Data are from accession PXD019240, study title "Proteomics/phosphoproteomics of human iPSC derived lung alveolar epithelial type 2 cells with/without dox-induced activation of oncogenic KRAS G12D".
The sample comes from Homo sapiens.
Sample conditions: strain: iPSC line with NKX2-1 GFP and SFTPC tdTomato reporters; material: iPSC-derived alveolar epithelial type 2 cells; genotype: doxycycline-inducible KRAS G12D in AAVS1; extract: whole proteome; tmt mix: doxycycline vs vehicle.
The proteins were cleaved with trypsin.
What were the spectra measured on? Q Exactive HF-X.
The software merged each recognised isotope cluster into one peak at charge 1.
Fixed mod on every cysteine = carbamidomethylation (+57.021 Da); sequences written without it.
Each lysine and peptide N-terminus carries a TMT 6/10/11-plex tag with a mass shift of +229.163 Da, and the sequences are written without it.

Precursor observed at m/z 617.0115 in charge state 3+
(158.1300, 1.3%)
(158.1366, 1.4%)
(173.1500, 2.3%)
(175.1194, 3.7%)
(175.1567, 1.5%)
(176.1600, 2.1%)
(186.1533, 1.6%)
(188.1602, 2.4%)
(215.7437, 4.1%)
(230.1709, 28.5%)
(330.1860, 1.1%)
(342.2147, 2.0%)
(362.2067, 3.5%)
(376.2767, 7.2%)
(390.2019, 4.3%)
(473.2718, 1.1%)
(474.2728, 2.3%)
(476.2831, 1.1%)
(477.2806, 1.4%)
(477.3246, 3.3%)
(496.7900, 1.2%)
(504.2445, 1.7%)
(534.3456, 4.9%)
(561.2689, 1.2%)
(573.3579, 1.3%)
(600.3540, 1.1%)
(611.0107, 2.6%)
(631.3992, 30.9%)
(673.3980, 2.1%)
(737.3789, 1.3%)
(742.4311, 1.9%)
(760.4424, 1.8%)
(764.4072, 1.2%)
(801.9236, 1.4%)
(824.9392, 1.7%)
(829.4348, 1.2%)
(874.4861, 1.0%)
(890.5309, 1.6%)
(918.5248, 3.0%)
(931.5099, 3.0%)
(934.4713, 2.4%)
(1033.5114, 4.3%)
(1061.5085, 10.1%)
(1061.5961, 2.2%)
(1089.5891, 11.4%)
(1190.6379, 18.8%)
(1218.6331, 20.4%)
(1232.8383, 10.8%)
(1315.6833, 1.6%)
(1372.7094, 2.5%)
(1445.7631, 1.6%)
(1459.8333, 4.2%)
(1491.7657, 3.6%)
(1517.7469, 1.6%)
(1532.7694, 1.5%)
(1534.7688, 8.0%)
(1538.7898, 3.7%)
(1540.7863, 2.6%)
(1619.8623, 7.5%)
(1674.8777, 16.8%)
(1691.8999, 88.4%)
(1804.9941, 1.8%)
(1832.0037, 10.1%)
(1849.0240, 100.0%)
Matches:
1) CNGKGNEPGTK (prob. 99%)
Modifications: only the fixed ones; Elemental formula: C69[13C]12H136N19[15N]3O24S; Theoretical neutral mass: 1848.0132 Da; Share of listed intensity explained: 55%; Bonds covered: 10 of 10; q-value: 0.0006; Protein match: DnaJ homolog subfamily A member 3, mitochondrial (DNAJA3, Q96EY1); Taxon: Homo sapiens; Measured neutral mass: 1848.013 Da
Annotation: {"y1": 376.28, "y2": 477.32, "y3": 534.35, "y4": 631.40, "y5": 760.44, "y6": 874.49, "y7": 931.51, "y9++": 673.40, "y10": 1459.83, "b1": 390.20, "b2": 504.24, "b3": 561.27, "b4": 918.52, "b6": 1089.59, "b7": 1218.63, "b8": 1315.68, "b9": 1372.71, "b10++": 737.38, "y5-H2O": 742.43, "a1": 362.21, "a4": 890.53, "a6": 1061.60, "a7": 1190.64, "prec-H2O+++": 611.01, "prec": 1849.02, "whole tag": 230.17}